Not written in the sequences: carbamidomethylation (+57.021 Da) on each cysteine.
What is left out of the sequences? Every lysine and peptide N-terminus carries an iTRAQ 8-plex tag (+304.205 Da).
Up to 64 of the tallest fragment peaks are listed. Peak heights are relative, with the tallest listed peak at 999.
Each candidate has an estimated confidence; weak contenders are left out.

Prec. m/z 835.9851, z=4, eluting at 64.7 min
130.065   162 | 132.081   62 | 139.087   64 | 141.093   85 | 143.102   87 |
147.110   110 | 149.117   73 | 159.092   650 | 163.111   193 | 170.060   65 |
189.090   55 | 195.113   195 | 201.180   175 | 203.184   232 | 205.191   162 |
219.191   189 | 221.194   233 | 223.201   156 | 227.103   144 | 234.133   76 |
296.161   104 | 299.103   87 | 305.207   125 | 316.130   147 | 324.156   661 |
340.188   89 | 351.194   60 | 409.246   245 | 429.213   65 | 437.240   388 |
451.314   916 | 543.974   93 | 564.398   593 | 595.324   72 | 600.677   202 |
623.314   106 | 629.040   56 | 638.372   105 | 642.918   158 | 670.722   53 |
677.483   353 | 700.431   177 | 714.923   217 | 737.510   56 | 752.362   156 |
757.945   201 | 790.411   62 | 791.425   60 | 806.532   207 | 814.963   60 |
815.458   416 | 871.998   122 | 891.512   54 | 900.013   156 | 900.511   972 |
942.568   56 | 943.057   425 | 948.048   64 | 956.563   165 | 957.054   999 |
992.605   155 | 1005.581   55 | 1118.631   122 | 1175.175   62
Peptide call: KKDDDDLGIPPEIWELLK, very high, 99%
Intensity explained: 70%; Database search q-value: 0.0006; Residues whose order the peaks leave open: K2-D3, P11-E12
What each peak is: {"159.092": "immonium W", "195.113": "PP internal", "227.103": "PE internal", "316.130": "WE internal", "324.156": "PPE internal", "340.188": "PEI internal", "429.213": "EIW internal", "437.240": "IPPE internal", "451.314": "y1", "543.974": "b6 3+", "564.398": "y2", "600.677": "b8 3+", "623.314": "PPEIW internal", "638.372": "b9 3+", "642.918": "b3 2+", "670.722": "b10 3+", "677.483": "y3", "700.431": "b4 2+", "714.923": "y9 2+", "737.510": "b1", "752.362": "PPEIWE internal", "757.945": "b5 2+", "806.532": "y4", "815.458": "b6 2+", "871.998": "b7 2+", "891.512": "b8-H2O 2+", "900.511": "b8 2+", "948.048": "b9-H2O 2+", "957.054": "b9 2+", "992.605": "y5", "1005.581": "b10 2+", "1118.631": "b12 2+", "1175.175": "b13 2+"}

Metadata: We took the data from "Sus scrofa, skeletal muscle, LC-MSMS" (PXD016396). The sample was taken from Sus scrofa domesticus. Sample conditions: run type: fraction series; strain: Duroc x Landrace x Large White crossbred; material: longissimus dorsi skeletal muscle; multiplexed diets: control (1.31% lysine), lysine deficiency (0.83% lysine), lysine rescue, pooled reference; fraction: 14. enzyme=trypsin. How were the spectra acquired? On Orbitrap Fusion, using HCD.